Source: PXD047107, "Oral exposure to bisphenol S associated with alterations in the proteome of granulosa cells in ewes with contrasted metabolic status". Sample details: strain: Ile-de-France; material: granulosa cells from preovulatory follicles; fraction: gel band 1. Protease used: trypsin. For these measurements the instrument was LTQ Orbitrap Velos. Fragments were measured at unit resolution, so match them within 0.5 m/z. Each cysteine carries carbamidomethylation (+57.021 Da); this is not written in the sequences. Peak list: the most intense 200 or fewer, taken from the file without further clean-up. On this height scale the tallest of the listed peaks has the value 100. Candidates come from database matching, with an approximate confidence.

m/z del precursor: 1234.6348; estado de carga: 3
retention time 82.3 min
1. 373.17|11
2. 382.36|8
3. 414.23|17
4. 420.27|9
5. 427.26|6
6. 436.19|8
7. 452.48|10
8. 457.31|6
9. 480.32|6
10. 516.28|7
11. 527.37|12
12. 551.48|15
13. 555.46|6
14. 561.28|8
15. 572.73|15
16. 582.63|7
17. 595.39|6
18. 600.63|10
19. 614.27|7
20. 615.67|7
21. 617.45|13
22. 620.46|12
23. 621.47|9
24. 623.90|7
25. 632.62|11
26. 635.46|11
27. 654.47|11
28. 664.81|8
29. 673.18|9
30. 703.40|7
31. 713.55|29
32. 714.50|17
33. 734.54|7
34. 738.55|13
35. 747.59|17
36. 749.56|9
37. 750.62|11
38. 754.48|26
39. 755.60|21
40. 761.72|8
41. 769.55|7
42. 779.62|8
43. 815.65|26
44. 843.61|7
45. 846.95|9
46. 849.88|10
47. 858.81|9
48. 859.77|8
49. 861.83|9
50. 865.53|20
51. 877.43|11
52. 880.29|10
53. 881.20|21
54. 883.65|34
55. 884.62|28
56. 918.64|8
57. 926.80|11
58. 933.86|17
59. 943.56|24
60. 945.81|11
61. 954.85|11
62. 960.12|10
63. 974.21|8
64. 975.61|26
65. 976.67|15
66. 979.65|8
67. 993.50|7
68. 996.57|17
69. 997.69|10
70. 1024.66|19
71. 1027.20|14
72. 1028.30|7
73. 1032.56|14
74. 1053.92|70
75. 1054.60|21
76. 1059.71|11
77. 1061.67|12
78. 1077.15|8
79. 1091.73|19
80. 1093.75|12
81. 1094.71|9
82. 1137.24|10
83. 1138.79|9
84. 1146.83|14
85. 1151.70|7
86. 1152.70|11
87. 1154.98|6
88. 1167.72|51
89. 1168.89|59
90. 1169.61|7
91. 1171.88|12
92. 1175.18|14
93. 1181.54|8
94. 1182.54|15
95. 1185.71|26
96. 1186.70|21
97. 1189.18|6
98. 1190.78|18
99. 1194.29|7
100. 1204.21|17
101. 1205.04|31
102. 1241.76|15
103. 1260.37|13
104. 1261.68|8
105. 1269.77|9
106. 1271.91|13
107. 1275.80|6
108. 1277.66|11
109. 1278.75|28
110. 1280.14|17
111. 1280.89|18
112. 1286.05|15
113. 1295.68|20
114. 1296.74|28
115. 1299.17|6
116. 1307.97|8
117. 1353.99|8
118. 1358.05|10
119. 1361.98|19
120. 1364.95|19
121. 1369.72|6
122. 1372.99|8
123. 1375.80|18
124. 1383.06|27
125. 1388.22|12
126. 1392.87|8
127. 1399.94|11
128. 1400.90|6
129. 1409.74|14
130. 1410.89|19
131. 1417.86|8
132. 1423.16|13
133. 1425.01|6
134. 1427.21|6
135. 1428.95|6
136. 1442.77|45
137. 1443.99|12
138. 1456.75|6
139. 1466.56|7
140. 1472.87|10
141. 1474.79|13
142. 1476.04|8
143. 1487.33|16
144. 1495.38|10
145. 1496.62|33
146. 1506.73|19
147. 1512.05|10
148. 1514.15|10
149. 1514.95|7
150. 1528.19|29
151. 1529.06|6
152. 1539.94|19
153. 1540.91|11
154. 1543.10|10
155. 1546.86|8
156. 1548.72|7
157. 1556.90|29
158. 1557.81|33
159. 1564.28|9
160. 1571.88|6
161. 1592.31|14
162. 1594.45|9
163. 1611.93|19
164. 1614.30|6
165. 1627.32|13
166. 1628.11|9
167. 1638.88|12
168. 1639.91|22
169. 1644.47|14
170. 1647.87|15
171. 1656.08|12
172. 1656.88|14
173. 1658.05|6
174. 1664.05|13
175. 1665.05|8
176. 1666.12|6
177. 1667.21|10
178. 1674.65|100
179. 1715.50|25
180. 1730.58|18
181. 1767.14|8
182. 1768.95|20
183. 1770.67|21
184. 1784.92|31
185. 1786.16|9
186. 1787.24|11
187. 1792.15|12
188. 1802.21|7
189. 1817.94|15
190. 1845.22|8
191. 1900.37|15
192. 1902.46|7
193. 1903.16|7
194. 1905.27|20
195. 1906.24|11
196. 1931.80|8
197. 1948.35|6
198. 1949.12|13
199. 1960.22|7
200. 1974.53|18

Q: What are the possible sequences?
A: {"LNKPFIFDTKPLIVQYEVNFQNGIECGGAYVK": "confident"}

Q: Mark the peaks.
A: 480.32 y4, 582.63 b5-H2O, 600.63 b5, 713.55 b6, 714.50 b6 isotope, 754.48 y7, 843.61 b7-NH3, 883.65 y8, 975.61 b8, 976.67 b8 isotope, 996.57 y9, 997.69 y9 isotope, 1053.92 y10, 1059.71 b9-NH3, 1167.72 y11, 1295.68 y12, 1353.99 b23^2+, 1442.77 y13, 1495.38 y26^2+, 1528.19 b13, 1529.06 b13 isotope, 1556.90 y14, 1557.81 y14 isotope, 1611.93 b28^2+, 1656.08 y15, 1784.92 y16

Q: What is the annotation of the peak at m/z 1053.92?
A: Identity of m/z 1053.92: y10 - the last 10 residues (GIECGGAYVK), charge 1+.

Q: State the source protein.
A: Calnexin (CANX, A0AC11DFG2), residues 186 to 217 (shared; other genes: 1).